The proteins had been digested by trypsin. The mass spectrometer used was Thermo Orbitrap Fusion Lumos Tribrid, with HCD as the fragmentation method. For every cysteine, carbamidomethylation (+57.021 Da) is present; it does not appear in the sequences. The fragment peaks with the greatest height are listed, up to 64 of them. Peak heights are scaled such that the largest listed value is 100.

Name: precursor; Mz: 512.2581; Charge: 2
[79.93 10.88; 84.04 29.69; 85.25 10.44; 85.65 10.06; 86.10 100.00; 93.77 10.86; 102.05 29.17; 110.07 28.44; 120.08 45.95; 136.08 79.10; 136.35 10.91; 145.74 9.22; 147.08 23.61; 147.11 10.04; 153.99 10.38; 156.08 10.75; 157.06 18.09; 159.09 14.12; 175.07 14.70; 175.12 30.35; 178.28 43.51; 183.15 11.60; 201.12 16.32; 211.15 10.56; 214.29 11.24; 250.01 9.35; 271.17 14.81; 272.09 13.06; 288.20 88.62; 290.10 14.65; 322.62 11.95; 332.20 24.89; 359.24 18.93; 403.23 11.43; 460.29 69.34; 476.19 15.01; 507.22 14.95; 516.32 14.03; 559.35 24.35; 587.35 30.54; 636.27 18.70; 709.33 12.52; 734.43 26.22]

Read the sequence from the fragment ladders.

The precursor at m/z 512.2581 with charge 2+ has a neutral mass of 1022.502 Da.

The y ions, taken from the C-terminus, build up from water plus a proton (19.018):
y1 175.12: +156.10 = R
y2 288.20: +113.08 = L/I
y3 403.23: +115.03 = D
y4 516.32: +113.09 = L/I
y5 587.35: +71.03 = A
y6 734.43: +147.08 = F
Whole peptide (MH+) minus the last y ion: 289.08 = tentatively C(+57.02) + E, order unknown

From a start of one proton (1.007), the b ions read from the N-terminal end:
b2 175.07: +174.06 = tentatively S + S
b3 290.10: +115.03 = D

Together the steps give [gap 174.06]DFALDLR, with each open stretch written as its mass. Leu and Ile weigh the same, so both are written L.

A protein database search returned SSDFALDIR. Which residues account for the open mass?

Gap 174.06 -> SS (174.064)
The whole peptide comes to 1022.503 Da, against 1022.502 measured.

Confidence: 0.99
Interpreted peaks:
175.12: y1
288.20: y2
403.23: y3
516.32: y4
587.35: y5
734.43: y6
175.07: b2
290.10: b3
271.17: y2-NH3
157.06: b2-H2O
272.09: b3-H2O
147.08: a2
332.20: int. FAL
86.10: immonium L/I
120.08: immonium F